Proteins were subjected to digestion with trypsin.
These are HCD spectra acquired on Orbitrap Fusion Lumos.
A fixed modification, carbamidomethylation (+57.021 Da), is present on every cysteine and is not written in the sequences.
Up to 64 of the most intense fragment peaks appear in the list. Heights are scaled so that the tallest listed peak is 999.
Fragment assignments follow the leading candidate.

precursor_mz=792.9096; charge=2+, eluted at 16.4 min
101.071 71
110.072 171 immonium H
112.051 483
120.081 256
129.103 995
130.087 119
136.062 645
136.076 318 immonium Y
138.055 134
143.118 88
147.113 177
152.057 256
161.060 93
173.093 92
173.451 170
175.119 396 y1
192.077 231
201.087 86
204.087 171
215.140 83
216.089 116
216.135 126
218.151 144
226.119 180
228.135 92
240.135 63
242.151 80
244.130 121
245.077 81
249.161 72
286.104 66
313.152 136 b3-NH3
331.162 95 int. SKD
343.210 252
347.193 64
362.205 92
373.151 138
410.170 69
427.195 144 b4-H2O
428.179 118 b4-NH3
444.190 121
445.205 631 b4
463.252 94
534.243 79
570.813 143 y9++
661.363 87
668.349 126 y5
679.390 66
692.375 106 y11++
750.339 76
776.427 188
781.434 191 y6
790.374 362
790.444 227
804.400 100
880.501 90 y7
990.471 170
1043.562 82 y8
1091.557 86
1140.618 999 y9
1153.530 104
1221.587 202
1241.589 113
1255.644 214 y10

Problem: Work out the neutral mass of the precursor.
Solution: 1583.805 Da; that is (m/z − 1.00728) times 2.

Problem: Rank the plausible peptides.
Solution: NSKDPYVINEHIR (secure)

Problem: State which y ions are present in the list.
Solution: y1, y5, y6, y7, y8, y9, y10 and y11.

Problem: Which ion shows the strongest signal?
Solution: The ion at m/z 1140.618 is y9, corresponding to the last 9 residues (PYVINEHIR), charge 1+.

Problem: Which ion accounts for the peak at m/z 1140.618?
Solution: m/z 1140.618 is due to y9, that is, the last 9 residues (PYVINEHIR), charge 1+.

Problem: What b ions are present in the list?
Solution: b4.